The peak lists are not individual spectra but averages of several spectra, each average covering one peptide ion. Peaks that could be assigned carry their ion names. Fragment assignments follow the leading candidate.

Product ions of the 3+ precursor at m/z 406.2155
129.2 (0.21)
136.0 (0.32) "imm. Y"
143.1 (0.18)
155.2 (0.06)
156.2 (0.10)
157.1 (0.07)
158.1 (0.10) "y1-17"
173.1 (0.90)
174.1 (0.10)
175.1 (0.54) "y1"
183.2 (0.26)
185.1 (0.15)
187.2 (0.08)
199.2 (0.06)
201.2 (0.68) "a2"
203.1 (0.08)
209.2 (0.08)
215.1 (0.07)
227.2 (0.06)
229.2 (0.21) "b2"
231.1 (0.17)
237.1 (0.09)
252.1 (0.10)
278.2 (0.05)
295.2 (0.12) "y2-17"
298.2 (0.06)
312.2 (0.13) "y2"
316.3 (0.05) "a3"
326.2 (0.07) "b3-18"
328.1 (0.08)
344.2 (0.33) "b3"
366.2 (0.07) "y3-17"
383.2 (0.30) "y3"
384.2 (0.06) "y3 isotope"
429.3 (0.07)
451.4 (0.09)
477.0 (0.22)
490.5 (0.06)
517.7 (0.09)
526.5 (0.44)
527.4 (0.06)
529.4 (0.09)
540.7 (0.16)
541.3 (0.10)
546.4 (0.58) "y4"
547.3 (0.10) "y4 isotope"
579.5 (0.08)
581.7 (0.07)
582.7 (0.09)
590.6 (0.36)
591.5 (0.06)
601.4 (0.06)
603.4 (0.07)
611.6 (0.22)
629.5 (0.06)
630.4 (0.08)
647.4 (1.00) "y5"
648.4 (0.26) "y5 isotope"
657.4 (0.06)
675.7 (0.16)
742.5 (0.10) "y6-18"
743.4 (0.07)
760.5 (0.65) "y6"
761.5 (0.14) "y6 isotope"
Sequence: LDDILTYAHR
Certainty: firm, 99%
Modified residues: none; Calculated monoisotopic mass: 1215.6248 Da

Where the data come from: This one is from Zea mays. Acquired with HCD fragmentation. Fragment masses are of low resolution, good to about 0.5 m/z.